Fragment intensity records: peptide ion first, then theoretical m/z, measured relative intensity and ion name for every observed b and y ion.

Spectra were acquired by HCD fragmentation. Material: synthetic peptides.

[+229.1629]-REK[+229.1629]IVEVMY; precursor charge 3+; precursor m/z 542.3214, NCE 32
<pre>
607.3871=999 (b6++)
656.9213=749 (b7++)
722.4415=260 (b8++)
182.0812=180 (y1+)
313.1216=80 (y2+)
542.8658=40 (b5++)
1213.7668=40 (b6+)
493.3316=30 (b4++)
436.7896=10 (b3++)
1312.8353=10 (b7+)
</pre>

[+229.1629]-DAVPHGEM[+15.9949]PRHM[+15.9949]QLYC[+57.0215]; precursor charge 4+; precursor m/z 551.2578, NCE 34
<pre>
179.0485=999 (y1+)
583.2784=599 (b13+++)
515.3027=410 (b3+)
540.5922=310 (b12+++)
342.1118=190 (y2+)
416.2343=160 (b2+)
375.2108=140 (b5++)
491.5804=130 (b11+++)
620.9731=110 (b14+++)
468.2429=90 (b7++)
345.1971=70 (b1+)
403.7216=70 (b6++)
541.7606=60 (b8++)
810.3846=40 (b12++)
736.8669=30 (b11++)
445.8941=20 (b10+++)
668.3375=20 (b10++)
749.4144=20 (b5+)
874.4139=20 (b13++)
</pre>

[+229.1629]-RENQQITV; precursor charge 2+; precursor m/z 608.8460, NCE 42
<pre>
443.2406=999 (b5++)
379.2113=260 (b4++)
219.1339=190 (y2+)
885.4740=190 (b5+)
757.4154=140 (b4+)
499.7827=120 (b6++)
629.3568=80 (b3+)
386.2713=50 (b1+)
118.0863=40 (y1+)
550.3065=40 (b7++)
515.3139=30 (b2+)
998.5580=10 (b6+)
</pre>

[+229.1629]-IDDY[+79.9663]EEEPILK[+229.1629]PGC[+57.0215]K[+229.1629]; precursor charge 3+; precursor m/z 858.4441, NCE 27
<pre>
942.4758=999 (b11++)
690.3806=689 (y4+)
685.9333=619 (y8++)
1203.4656=250 (b7+)
524.3229=200 (y5++)
1001.0121=200 (y12++)
573.3082=170 (b3+)
376.2757=160 (y1+)
580.8649=160 (y6++)
343.2543=140 (b1+)
458.2812=140 (b2+)
1116.0389=140 (y14++)
1058.5255=130 (y13++)
814.9760=100 (y10++)
750.4547=90 (y9++)
1074.4230=90 (b6+)
1047.6385=70 (y5+)
1413.6024=50 (b9+)
945.3804=40 (b5+)
</pre>